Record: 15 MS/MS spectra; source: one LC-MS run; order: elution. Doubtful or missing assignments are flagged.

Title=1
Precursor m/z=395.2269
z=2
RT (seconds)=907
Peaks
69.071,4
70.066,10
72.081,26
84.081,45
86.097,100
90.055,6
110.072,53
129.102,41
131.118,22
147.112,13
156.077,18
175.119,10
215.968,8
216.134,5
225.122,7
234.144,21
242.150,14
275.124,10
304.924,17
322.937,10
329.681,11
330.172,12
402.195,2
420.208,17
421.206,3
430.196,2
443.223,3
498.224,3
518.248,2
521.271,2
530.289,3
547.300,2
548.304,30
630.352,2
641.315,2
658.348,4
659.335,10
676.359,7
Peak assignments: 147.112 -> y1; 234.144 -> y2; 420.208 -> y4; 548.304 -> y5; 676.359 -> y6; 242.150 -> b2; 129.102 -> y1-H2O; 216.134 -> y2-H2O; 402.195 -> y4-H2O; 530.289 -> y5-H2O; 658.348 -> y6-H2O; 659.335 -> y6-NH3; 329.681 -> y6-H2O^2; 330.172 -> y6-NH3^2; 225.122 -> b2-NH3; 443.223 -> QKGE internal; 84.081 -> immonium K-NH3; 86.097 -> immonium L/I
Interpretation: IQKGESK
Probability: 99%
Intensity explained: 62%
Bond coverage: 5 of 6

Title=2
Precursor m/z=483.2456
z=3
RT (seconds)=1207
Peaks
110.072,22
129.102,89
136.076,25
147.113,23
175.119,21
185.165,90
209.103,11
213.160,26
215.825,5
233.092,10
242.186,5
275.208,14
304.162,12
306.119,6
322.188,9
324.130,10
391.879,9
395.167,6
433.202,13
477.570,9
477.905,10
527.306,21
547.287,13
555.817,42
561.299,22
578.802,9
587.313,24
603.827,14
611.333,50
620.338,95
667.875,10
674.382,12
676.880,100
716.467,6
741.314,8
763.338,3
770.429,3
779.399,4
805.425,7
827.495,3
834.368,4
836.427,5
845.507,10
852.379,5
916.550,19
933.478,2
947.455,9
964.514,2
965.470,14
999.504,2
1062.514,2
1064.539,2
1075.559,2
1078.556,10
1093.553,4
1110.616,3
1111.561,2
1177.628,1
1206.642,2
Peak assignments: 175.119 -> y1; 304.162 -> y2; 433.202 -> y3; 561.299 -> y4; 674.382 -> y5; 805.425 -> y6; 933.478 -> y7; 1062.514 -> y8; 477.570 -> prec-NH3^3; 477.905 -> prec-NH3^3 M+1
Interpretation: KEQEQMLKEER
Probability: 90%
Intensity explained: 11%
Bond coverage: 8 of 10

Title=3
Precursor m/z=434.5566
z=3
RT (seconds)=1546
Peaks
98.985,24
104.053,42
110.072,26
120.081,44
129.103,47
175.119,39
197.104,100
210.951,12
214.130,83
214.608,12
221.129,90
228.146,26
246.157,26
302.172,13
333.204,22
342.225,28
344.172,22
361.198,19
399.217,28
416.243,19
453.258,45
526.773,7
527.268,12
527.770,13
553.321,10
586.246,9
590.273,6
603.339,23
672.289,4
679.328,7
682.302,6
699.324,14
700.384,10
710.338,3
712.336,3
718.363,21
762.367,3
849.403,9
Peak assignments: 603.339 -> y4; 302.172 -> y4^2; 718.363 -> y5; 849.403 -> y6; 228.146 -> b2; 453.258 -> b4; 699.324 -> b6; 129.103 -> y1-H2O; 682.302 -> b6-NH3; 104.053 -> immonium M
Interpretation: RAPQMDWNRK
Probability: 90%
Intensity explained: 26%
Bond coverage: 4 of 9

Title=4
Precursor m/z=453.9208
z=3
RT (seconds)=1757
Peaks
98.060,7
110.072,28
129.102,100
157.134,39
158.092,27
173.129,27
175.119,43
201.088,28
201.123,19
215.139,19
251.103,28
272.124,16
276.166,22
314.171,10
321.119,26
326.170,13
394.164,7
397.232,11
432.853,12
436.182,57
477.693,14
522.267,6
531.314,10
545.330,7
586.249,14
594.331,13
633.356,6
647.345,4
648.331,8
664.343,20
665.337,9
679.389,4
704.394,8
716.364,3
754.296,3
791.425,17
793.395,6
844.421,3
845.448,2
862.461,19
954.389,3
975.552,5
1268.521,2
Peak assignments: 633.356 -> y5; 704.394 -> y6; 791.425 -> y7; 862.461 -> y8; 975.552 -> y9; 314.171 -> b3; 129.102 -> y1-H2O; 157.134 -> a2
Interpretation: LAEALASATEKQK
Probability: 90%
Intensity explained: 28%
Bond coverage: 6 of 12

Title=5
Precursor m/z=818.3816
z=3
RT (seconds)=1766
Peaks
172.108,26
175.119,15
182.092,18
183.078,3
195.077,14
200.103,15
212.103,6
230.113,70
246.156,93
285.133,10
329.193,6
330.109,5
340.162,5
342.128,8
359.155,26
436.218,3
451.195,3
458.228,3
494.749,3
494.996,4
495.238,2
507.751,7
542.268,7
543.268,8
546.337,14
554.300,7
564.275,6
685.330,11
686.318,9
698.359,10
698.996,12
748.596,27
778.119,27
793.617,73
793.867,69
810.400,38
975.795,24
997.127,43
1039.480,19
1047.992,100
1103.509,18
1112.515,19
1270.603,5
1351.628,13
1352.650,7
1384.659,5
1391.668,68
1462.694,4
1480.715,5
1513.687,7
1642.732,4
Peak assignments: 175.119 -> y1; 329.193 -> y3; 554.300 -> y5; 698.359 -> y7; 1270.603 -> y12; 1384.659 -> y13; 1513.687 -> y14; 1642.732 -> y15; 1047.992 -> y20^2; 698.996 -> y20^3; 1112.515 -> y21^2; 230.113 -> b2; 359.155 -> b3; 1039.480 -> y20-NH3^2; 1103.509 -> y21-H2O^2; 212.103 -> b2-H2O; 342.128 -> b3-NH3; 340.162 -> PAGN internal
Interpretation: TQEPAGNLEENTNDKNSGPQGPR
Probability: 90%
Intensity explained: 34%
Bond coverage: 10 of 22

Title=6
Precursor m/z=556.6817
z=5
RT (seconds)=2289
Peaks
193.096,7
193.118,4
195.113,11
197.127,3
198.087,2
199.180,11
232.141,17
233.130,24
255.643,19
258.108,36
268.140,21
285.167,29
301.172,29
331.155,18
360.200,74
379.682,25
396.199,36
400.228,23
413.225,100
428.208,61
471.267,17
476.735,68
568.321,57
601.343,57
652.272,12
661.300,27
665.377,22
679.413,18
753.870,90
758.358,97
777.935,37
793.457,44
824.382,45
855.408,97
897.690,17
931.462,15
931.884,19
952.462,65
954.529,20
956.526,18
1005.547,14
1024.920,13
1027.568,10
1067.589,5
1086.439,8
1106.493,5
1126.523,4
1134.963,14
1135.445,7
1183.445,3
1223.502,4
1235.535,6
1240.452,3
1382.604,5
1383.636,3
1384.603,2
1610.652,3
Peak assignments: 400.228 -> y4; 471.267 -> y5; 568.321 -> y6; 665.377 -> y7; 1027.568 -> y11; 258.108 -> b3
Interpretation: DAALFSGDDLKHAHHHPPAPPPAAGPR
Probability: 60%
Alternatives: none of these 40%

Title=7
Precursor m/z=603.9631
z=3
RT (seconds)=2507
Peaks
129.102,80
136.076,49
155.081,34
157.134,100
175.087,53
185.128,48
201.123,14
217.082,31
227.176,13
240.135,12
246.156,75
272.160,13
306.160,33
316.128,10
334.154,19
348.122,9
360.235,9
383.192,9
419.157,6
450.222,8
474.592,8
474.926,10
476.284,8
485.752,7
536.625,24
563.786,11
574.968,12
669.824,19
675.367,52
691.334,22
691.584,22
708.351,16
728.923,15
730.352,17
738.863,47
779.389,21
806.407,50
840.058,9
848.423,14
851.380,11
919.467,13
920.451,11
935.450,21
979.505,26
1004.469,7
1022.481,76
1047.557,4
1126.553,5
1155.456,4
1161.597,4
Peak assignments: 848.423 -> y7; 919.467 -> y8; 1047.557 -> y9; 1161.597 -> y10; 738.863 -> y12^2; 334.154 -> b2; 129.102 -> y1-H2O; 730.352 -> y12-NH3^2; 306.160 -> a2
Interpretation: FWWENKANAQMKEK
Probability: 90%
Intensity explained: 19%
Bond coverage: 5 of 13
Further peaks fit a co-eluting peptide: ALSEMASEQLK, charge 2, m/z 603.81; its peaks: 185.128 -> b2; 272.160 -> b3; 675.367 -> y6; 806.407 -> y7; 935.450 -> y8; 1022.481 -> y9

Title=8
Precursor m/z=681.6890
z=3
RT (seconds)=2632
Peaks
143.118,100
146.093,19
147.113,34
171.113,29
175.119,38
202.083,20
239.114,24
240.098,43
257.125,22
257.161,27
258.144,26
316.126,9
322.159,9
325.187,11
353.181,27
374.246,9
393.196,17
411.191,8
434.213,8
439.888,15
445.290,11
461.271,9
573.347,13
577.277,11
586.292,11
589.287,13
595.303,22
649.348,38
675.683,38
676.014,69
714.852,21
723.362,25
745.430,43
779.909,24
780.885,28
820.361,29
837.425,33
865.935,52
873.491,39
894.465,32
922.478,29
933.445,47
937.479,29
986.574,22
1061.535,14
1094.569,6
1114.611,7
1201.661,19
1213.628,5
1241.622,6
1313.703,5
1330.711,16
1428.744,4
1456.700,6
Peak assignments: 147.113 -> y1; 374.246 -> y3; 445.290 -> y4; 573.347 -> y5; 745.430 -> y7; 873.491 -> y8; 986.574 -> y9; 1201.661 -> y11; 1330.711 -> y12; 171.113 -> b2; 143.118 -> a2; 257.161 -> a3; 675.683 -> prec-H2O^3; 676.014 -> prec-NH3^3; 316.126 -> NSN internal
Interpretation: GINSNNLESQLQATQAARK
Probability: 99%
Intensity explained: 38%
Bond coverage: 10 of 18

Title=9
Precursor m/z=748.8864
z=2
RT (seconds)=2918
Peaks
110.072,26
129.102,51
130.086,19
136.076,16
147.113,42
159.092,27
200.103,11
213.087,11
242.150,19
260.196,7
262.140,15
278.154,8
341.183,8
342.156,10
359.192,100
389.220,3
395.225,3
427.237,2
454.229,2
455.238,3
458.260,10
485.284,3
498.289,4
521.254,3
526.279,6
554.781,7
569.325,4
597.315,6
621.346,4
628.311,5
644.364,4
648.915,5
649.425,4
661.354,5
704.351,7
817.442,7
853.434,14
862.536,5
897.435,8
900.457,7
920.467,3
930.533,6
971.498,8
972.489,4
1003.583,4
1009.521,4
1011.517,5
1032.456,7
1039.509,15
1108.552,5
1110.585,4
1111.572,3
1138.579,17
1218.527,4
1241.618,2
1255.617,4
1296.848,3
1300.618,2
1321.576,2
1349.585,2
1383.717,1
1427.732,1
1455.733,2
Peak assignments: 147.113 -> y1; 262.140 -> y2; 359.192 -> y3; 458.260 -> y4; 900.457 -> y8; 971.498 -> y9; 1108.552 -> y10; 554.781 -> y10^2; 1255.617 -> y11; 628.311 -> y11^2; 242.150 -> b2; 389.220 -> b3; 526.279 -> b4; 597.315 -> b5; 853.434 -> b8; 1039.509 -> b9; 1138.579 -> b10; 129.102 -> y1-H2O; 130.086 -> y1-NH3; 341.183 -> y3-H2O; 1011.517 -> a9; 1110.585 -> a10; 200.103 -> QA internal; 213.087 -> PD internal; 110.072 -> immonium H; 159.092 -> immonium W
Interpretation: LQFHAGQAWVPDK
Probability: 99%
Intensity explained: 73%
Bond coverage: 9 of 12

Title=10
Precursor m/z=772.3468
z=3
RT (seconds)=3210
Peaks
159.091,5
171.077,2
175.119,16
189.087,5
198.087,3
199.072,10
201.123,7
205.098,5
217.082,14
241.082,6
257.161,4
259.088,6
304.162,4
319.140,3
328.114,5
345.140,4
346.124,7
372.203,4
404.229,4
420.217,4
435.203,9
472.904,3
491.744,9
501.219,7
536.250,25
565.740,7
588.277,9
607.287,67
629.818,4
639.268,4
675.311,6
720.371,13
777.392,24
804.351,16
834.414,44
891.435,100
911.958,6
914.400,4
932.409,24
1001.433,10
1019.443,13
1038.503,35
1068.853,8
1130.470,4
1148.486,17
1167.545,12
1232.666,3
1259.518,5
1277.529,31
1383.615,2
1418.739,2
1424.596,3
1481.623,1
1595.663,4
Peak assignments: 175.119 -> y1; 304.162 -> y2; 435.203 -> y3; 536.250 -> y4; 607.287 -> y5; 720.371 -> y6; 777.392 -> y7; 834.414 -> y8; 891.435 -> y9; 1038.503 -> y10; 1167.545 -> y11; 1383.615 -> y13; 372.203 -> b3; 588.277 -> b5; 675.311 -> b6; 804.351 -> b7; 932.409 -> b8; 1019.443 -> b9; 1148.486 -> b10; 1277.529 -> b11; 639.268 -> b11^2; 1424.596 -> b12; 1481.623 -> b13; 1595.663 -> b15; 914.400 -> b8-H2O; 1001.433 -> b9-H2O; 501.219 -> b9-H2O^2; 1130.470 -> b10-H2O; 565.740 -> b10-H2O^2; 1259.518 -> b11-H2O; 189.087 -> SE-CO internal; 199.072 -> SE-H2O internal; 205.098 -> FG internal; 217.082 -> SE internal; 319.140 -> FGGG internal; 328.114 -> ESE-H2O internal; 345.140 -> SEQ internal; 346.124 -> ESE internal; 159.091 -> immonium W
Interpretation: KGWSESEQSEEFGGGIATMER
Probability: 99%
Intensity explained: 89%
Bond coverage: 17 of 20

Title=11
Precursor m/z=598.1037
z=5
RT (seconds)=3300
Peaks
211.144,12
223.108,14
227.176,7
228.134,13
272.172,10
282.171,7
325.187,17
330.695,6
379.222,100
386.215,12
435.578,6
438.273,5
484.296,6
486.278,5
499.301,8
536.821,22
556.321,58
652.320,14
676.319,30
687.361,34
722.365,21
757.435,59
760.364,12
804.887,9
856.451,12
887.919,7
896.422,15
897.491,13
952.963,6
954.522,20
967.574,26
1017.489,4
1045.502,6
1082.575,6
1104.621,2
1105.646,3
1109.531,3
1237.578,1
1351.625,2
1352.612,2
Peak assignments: 272.172 -> y2; 386.215 -> y3; 499.301 -> y4; 556.321 -> y5; 687.361 -> y6; 897.491 -> y8; 954.522 -> y9; 1082.575 -> y10; 1109.531 -> b11; 1237.578 -> b12; 1351.625 -> b14; 676.319 -> b14^2; 760.364 -> b16^2; 896.422 -> b19^2; 952.963 -> b20^2; 1045.502 -> b22^2
Interpretation: GMQGPPHPHGIQGGPASQGIQGPLMGLNPR
Probability: 90%
Intensity explained: 38%
Bond coverage: 13 of 29
Further peaks fit a co-eluting peptide: NLPLPPPPPPR, charge 2, m/z 597.85; its peaks: 228.134 -> b2; 325.187 -> b3; 438.273 -> b4; 757.435 -> y7; 967.574 -> y9

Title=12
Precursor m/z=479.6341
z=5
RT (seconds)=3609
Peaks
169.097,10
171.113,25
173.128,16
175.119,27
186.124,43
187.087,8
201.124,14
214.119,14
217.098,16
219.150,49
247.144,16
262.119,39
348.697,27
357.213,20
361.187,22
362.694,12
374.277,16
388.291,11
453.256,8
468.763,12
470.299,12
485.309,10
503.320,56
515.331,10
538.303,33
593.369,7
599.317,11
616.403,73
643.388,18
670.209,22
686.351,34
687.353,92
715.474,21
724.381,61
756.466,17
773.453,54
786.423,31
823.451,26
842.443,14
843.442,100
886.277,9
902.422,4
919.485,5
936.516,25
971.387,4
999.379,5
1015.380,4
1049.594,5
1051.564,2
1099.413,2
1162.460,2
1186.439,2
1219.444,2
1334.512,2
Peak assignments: 374.277 -> y3; 503.320 -> y4; 773.453 -> y7; 936.516 -> y8; 468.763 -> y8^2; 1049.594 -> y9; 485.309 -> y4-H2O; 919.485 -> y8-NH3
Interpretation: M(+15.99)NCDRVFNVFCLYGNVEKVK
Probability: 90%
Intensity explained: 16%
Bond coverage: 5 of 19
Further peaks fit a co-eluting peptide: LGVSFSFAK, charge 2, m/z 478.27; its peaks: 171.113 -> b2; 357.213 -> b4; 599.317 -> y5; 686.351 -> y6; 842.443 -> y8

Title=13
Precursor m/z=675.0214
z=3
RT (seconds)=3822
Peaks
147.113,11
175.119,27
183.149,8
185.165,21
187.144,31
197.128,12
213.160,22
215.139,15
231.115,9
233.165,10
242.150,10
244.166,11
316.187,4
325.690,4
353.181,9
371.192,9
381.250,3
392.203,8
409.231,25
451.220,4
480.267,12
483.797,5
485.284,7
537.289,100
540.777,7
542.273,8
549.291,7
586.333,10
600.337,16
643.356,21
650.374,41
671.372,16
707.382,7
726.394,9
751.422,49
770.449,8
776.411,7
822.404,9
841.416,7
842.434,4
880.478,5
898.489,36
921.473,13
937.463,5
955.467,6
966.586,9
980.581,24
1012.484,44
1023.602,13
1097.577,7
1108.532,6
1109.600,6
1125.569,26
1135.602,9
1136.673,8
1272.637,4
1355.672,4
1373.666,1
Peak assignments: 175.119 -> y1; 409.231 -> y3; 480.267 -> y4; 537.289 -> y5; 650.374 -> y6; 325.690 -> y6^2; 751.422 -> y7; 898.489 -> y8; 542.273 -> b5; 726.394 -> b7; 841.416 -> b8; 955.467 -> b9; 1012.484 -> b10; 1125.569 -> b11; 1272.637 -> b12; 392.203 -> y3-NH3; 880.478 -> y8-H2O; 1355.672 -> b13-H2O; 1097.577 -> a11; 187.144 -> TL-CO internal; 197.128 -> TL-H2O internal; 215.139 -> TL internal
Interpretation: GAYIHALDNGLFTLGAPHR
Probability: 99%
Intensity explained: 58%
Bond coverage: 12 of 18
Further peaks fit a co-eluting peptide: QLEPLVAPLADGK, charge 2, m/z 675.89; its peaks: 147.113 -> y1; 242.150 -> b2; 371.192 -> b3; 600.337 -> y6; 671.372 -> y7; 980.581 -> y10

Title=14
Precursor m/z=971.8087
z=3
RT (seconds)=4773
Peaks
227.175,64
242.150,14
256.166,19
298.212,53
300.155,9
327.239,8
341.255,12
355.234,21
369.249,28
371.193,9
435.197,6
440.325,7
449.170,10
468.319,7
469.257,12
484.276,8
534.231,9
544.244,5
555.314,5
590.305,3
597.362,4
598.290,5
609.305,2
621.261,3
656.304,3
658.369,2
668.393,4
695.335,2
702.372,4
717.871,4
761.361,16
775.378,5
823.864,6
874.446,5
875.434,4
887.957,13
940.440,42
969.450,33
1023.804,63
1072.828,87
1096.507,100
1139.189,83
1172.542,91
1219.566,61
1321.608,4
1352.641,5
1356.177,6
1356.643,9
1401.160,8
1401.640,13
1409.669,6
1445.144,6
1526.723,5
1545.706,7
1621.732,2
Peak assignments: 658.369 -> y5; 717.871 -> y11^2; 775.378 -> y12^2; 887.957 -> y14^2; 1356.177 -> y22^2; 449.170 -> b4; 544.244 -> b5-H2O; 1219.566 -> b21-NH3^2
Interpretation: TTMDLMEGIFPKDEYLLEEAQQRR
Probability: 90%
Intensity explained: 10%
Bond coverage: 6 of 23

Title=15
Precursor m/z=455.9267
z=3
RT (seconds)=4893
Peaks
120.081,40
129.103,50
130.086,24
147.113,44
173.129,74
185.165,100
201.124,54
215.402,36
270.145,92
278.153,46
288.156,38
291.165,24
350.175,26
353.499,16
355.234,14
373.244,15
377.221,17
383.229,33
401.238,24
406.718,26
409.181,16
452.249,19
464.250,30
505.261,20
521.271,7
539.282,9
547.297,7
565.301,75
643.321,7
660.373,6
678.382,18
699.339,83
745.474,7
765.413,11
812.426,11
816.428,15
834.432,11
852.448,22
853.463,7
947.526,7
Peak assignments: 147.113 -> y1; 278.153 -> y2; 377.221 -> y3; 464.250 -> y4; 565.301 -> y5; 678.382 -> y6; 765.413 -> y7; 852.448 -> y8; 201.124 -> b2; 288.156 -> b3; 401.238 -> b4; 129.103 -> y1-H2O; 130.086 -> y1-NH3; 547.297 -> y5-H2O; 660.373 -> y6-H2O; 834.432 -> y8-H2O; 947.526 -> y9-H2O; 270.145 -> b3-H2O; 383.229 -> b4-H2O; 173.129 -> a2; 373.244 -> a4
Interpretation: ISSILSSLTSVMK
Probability: 99%
Intensity explained: 59%
Bond coverage: 11 of 12

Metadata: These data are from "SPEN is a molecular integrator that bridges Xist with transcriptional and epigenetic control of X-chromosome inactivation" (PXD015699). Sample from Mus musculus. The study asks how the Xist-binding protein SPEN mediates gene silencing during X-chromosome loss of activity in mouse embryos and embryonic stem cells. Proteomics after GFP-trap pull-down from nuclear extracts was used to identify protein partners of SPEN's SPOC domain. Recorded for this sample: material: nuclear extract; extract: GFP-trap immunoprecipitate. Cleaved with trypsin. Which instrument and fragmentation? Q Exactive HF-X and HCD.